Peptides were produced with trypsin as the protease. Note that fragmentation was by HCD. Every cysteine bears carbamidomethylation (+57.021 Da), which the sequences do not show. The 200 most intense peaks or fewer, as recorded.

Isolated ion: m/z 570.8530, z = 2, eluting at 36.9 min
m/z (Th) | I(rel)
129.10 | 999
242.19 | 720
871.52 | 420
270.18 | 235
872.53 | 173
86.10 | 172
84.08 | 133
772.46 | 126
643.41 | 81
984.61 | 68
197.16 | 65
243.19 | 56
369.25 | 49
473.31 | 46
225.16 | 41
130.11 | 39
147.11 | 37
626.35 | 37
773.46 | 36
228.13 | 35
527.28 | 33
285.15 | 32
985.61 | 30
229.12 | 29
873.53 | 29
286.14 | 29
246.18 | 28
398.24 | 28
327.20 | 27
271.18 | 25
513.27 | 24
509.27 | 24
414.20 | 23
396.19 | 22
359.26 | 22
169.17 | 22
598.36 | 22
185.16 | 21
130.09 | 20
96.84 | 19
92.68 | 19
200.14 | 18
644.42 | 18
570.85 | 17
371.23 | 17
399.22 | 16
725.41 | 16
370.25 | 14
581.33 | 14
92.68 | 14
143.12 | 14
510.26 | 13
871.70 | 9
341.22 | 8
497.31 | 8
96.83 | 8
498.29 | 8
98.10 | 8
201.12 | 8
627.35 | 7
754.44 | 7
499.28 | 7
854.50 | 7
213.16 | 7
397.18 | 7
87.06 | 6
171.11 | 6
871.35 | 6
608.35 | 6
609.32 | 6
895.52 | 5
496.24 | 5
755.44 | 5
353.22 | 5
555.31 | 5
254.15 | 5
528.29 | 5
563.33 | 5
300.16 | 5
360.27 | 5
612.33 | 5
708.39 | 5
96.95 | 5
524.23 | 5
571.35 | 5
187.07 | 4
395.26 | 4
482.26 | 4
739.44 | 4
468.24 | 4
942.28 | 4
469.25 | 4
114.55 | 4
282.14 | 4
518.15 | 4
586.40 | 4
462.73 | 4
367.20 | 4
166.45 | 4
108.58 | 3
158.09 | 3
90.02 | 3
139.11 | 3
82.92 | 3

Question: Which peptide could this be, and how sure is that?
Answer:
1) [Carbamyl]-IIVEGINLVK - 85%

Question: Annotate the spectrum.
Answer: 147.11 -> y1+, 246.18 -> y2+, 359.26 -> y3+, 473.31 -> y4+, 586.40 -> y5+, 643.41 -> y6+, 772.46 -> y7+, 871.52 -> y8+, 984.61 -> y9+, 270.18 -> b2+, 369.25 -> b3+, 498.29 -> b4+, 555.31 -> b5+, 895.52 -> b8+, 130.09 -> y1-NH3+, 754.44 -> y7-H2O+, 854.50 -> y8-NH3+, 129.10 -> a1+, 242.19 -> a2+, 570.85 -> p++, 143.12 -> GI-CO internal, 171.11 -> GI internal, 185.16 -> IV-CO internal, 187.07 -> EG internal, 200.14 -> IN-CO internal, 201.12 -> VE-CO internal, 213.16 -> IV internal, 228.13 -> IN internal, 229.12 -> VE internal, 282.14 -> EGI-H2O internal, 285.15 -> GIN internal, 286.14 -> VEG internal, 300.16 -> EGI internal, 327.20 -> NLV internal, 341.22 -> INL internal, 398.24 -> GINL internal, 399.22 -> IVEG internal, 414.20 -> EGIN internal, 84.08 -> Imm-K-NH3, 86.10 -> Imm-L/I, 87.06 -> Imm-N, 130.11 -> a1+ M+1, 243.19 -> a2+ M+1, 271.18 -> b2+ M+1, 360.27 -> y3+ M+1, 571.35 -> p++ M+1, 644.42 -> y6+ M+1, 755.44 -> y7-H2O+ M+1, 773.46 -> y7+ M+1, 872.53 -> y8+ M+1, 873.53 -> y8+ M+2, 985.61 -> y9+ M+1